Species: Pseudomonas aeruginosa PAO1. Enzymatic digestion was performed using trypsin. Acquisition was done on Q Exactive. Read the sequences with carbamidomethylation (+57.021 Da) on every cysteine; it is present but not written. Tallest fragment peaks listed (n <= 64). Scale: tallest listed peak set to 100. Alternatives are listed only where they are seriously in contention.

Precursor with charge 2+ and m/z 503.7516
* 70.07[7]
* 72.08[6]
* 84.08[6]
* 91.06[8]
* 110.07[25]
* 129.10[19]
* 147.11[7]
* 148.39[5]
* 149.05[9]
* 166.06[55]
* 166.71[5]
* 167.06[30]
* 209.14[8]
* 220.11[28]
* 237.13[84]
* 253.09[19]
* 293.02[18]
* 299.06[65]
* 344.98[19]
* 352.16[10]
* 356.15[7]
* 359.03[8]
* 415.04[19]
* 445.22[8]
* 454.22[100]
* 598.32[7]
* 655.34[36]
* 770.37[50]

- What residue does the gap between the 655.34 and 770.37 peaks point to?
  Taking the difference yields 115.03, in agreement with aspartate (D), residue mass 115.03.

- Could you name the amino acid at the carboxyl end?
  Lysine, written K.

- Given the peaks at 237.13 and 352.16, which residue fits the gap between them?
  Here the gap is 115.03, a match for aspartate (D) with its residue mass of 115.03.

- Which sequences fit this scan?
  VHDGPPQEK
Match confidence: confident
Other possibilities: none

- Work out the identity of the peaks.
  70.07 = imm(P), 72.08 = imm(V), 84.08 = imm(K-NH3), 110.07 = imm(H), 129.10 = y1-H2O, 147.11 = y1, 209.14 = a2, 237.13 = b2, 253.09 = internal HD, 352.16 = b3, 445.22 = y8-H2O(2+), 454.22 = y8(2+), 598.32 = y5, 655.34 = y6, 770.37 = y7

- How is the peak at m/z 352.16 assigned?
  That peak, m/z 352.16, is b3: the first 3 residues (VHD), charge 1+.

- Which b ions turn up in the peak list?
  b2 and b3.

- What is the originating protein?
  Ribonuclease R (rnr, Q9HUM7), residues 494 to 502.

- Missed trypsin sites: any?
  There are none.